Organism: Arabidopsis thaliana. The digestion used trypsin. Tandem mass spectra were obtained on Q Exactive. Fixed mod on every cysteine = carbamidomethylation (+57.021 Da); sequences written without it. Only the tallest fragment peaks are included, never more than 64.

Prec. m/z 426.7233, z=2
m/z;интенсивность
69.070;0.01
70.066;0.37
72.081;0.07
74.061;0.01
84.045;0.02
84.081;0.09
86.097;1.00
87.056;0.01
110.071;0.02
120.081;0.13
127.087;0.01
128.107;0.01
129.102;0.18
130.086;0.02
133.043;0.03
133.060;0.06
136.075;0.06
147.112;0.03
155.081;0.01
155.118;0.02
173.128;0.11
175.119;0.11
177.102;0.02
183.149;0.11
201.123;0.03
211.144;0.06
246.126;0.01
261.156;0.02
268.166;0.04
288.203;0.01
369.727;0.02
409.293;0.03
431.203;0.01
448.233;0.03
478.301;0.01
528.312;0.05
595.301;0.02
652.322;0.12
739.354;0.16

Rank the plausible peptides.
LSGFCIR, 0.99

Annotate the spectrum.
86.10 imm(L/I), 120.08 imm(F), 133.04 imm(C(cam)), 173.13 a2, 175.12 y1, 201.12 b2, 288.20 y2, 431.20 y3-NH3, 448.23 y3, 595.30 y4, 652.32 y5, 739.35 y6

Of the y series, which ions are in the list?
y1, y2, y3, y4, y5 and y6.